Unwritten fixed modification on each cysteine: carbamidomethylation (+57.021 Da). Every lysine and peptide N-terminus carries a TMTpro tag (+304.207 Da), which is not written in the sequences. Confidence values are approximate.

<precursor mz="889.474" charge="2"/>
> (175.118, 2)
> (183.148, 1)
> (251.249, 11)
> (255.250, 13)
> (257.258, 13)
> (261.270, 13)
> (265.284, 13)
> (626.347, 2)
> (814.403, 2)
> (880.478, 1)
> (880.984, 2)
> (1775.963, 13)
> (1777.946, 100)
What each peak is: p = 1777.95 | b3 = 626.35 | p-H2O++ iso1 = 880.98 | y1 = 175.12 | y7 = 814.40 | p-H2O++ = 880.48
What it could be:
* SAYPLQPEDANLR (prob. 0.90)
Chemical formula: C72[13C]7H125N19[15N]2O25 | Backbone bonds with an ion: 3 of 12 | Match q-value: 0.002 | Observed mass: 1776.933 Da | Order not shown by the fragments: S1-Y3, P4-Q6, P7-L12

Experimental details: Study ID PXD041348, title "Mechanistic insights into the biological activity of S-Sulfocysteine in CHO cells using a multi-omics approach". The sample was obtained from Cricetulus griseus. Experimental condition: run type: fraction series; strain: CHO-K1 GS; material: cells; extract: tryptic peptides, high pH reversed-phase fraction; fraction: fraction 2. Protease used: trypsin. Instrument = timsTOF Pro.